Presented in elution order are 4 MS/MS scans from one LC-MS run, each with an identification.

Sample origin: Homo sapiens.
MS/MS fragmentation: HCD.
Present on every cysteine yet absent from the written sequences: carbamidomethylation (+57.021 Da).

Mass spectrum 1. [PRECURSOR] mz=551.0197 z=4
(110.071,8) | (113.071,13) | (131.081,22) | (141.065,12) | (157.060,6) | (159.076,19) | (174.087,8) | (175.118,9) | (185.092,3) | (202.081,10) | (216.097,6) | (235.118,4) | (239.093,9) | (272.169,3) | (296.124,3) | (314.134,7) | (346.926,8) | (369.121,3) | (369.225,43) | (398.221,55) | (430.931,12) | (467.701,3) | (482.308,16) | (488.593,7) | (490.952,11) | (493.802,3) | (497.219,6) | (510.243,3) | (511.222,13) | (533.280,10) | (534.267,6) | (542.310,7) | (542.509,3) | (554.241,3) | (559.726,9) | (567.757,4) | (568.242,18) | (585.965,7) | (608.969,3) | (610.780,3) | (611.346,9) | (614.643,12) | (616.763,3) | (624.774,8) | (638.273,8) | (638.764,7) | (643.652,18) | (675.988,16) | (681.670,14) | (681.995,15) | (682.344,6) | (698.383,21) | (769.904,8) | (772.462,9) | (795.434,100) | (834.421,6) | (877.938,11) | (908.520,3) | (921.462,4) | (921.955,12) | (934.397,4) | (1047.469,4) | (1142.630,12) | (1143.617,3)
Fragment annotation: 110.071 is immonium H, 131.081 is a2, 141.065 is b2-H2O, 159.076 is b2, 174.087 is int(NS-CO), 175.118 is y1, 185.092 is int(PS), 202.081 is int(NS), 216.097 is int(TN), 235.118 is int(PH), 272.169 is y2, 296.124 is int(PSE-H2O), 314.134 is int(PSE), 369.225 is y3, 398.221 is y7^2, 482.308 is y4, 611.346 is y5, 614.643 is y17^3, 638.273 is b13-H2O^2, 638.764 is b13-NH3^2, 643.652 is y18^3, 681.670 is y19^3, 698.383 is y6, 769.904 is y14^2, 795.434 is y7, 834.421 is y15^2, 877.938 is y16^2, 908.520 is y8, 921.462 is y17^2, 1142.630 is y10
Possible sequences:
- GTNSSSEASHTPHLPSELPPR (confident)
PTMs: none
Mass error: -0.5 ppm
Matched intensity: 65%

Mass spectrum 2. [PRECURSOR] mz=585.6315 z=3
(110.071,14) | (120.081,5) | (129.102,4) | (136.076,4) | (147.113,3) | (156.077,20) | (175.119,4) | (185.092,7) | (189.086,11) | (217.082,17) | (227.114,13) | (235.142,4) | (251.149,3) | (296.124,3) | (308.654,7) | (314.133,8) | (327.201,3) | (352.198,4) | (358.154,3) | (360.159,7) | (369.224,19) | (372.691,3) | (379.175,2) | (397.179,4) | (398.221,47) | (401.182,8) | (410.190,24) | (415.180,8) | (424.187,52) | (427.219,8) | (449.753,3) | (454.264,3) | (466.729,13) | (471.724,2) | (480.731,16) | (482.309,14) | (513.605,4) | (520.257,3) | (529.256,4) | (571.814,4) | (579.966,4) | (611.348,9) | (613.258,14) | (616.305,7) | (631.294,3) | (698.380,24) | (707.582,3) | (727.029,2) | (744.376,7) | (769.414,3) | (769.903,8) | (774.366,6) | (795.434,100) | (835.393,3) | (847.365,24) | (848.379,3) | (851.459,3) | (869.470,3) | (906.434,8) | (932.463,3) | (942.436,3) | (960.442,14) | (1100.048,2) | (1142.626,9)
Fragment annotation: 110.071 is immonium H, 175.119 is y1, 185.092 is int(PS), 189.086 is a2, 217.082 is b2, 251.149 is int(HL), 296.124 is int(PSE-H2O), 314.133 is int(PSE), 352.198 is y3-NH3, 369.224 is y3, 397.179 is int(ASHT), 398.221 is y7^2, 415.180 is b8-H2O^2, 424.187 is b8^2, 427.219 is int(LPSE), 471.724 is b9-H2O^2, 480.731 is b9^2, 482.309 is y4, 513.605 is y14^3, 520.257 is b10-H2O^2, 529.256 is b10^2, 571.814 is y10^2, 611.348 is y5, 613.258 is b6, 698.380 is y6, 769.903 is y14^2, 795.434 is y7, 847.365 is b8, 942.436 is b9-H2O, 960.442 is b9, 1142.626 is y10
Possible sequences:
- SEASHTPHLPSELPPR (confident)
PTMs: none
Mass error: -1.2 ppm
Matched intensity: 71%

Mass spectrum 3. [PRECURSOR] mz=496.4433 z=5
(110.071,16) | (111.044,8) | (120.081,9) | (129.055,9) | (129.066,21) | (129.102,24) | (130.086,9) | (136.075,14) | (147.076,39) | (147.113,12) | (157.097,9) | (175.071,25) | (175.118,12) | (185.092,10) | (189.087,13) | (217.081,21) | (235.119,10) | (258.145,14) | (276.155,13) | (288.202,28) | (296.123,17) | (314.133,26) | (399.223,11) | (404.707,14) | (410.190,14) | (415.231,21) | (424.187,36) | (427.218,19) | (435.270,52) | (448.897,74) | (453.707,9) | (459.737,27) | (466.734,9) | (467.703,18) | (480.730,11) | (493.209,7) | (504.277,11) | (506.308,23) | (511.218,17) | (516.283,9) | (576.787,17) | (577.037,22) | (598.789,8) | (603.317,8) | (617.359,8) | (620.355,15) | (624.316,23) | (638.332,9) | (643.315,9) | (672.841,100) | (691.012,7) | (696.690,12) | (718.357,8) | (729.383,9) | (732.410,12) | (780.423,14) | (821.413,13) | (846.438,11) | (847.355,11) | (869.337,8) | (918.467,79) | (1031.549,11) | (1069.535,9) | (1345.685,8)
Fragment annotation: 110.071 is immonium H, 129.102 is y1-H2O, 130.086 is y1-NH3, 136.075 is immonium Y, 147.076 is a2, 147.113 is y1, 157.097 is int(PS-CO), 175.071 is b2, 185.092 is int(PS), 189.087 is int(SE-CO), 217.081 is int(SE), 235.119 is int(PH), 258.145 is y2-H2O, 276.155 is y2, 296.123 is int(PSE-H2O), 314.133 is int(PSE), 427.218 is int(LPSE), 448.897 is y11^3, 459.737 is y7^2, 511.218 is b10^2, 516.283 is y8^2, 624.316 is y10^2, 643.315 is int(PPRYE), 672.841 is y11^2, 696.690 is y18^3, 729.383 is y12^2, 821.413 is y6, 846.438 is y14^2, 918.467 is y7, 1031.549 is y8
Possible sequences:
- SSSEASHTPHLPSELPPRYEEK (confident)
PTMs: none
Mass error: -0.9 ppm
Matched intensity: 58%

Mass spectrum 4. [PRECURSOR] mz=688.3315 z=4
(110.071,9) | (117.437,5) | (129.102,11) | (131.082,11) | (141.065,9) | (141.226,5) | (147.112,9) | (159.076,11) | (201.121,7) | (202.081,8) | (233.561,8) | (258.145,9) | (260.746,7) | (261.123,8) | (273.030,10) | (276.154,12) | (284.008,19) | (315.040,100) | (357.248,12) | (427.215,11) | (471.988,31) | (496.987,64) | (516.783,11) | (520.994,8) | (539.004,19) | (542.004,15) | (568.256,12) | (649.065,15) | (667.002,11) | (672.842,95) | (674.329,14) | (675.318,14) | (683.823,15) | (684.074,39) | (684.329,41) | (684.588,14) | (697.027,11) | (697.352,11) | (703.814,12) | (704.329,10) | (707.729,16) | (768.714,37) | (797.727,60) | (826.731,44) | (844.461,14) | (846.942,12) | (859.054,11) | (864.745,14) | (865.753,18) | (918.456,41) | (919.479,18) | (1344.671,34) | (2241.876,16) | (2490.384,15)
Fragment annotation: 110.071 is immonium H, 129.102 is y1-H2O, 131.082 is a2, 141.065 is b2-H2O, 147.112 is y1, 159.076 is b2, 202.081 is int(NS), 258.145 is y2-H2O, 276.154 is y2, 427.215 is int(LPSE), 568.256 is y4, 672.842 is y11^2, 683.823 is p-H2O^4, 684.074 is p-NH3^4, 684.329 is p-NH3^4 isotope, 703.814 is b14^2, 768.714 is y20^3, 797.727 is y21^3, 826.731 is y22^3, 864.745 is y23^3, 918.456 is y7, 1344.671 is y11
Possible sequences:
- GTNSSSEASHTPHLPSELPPRYEEK (fairly confident)
PTMs: none
Mass error: +0.9 ppm
Matched intensity: 50%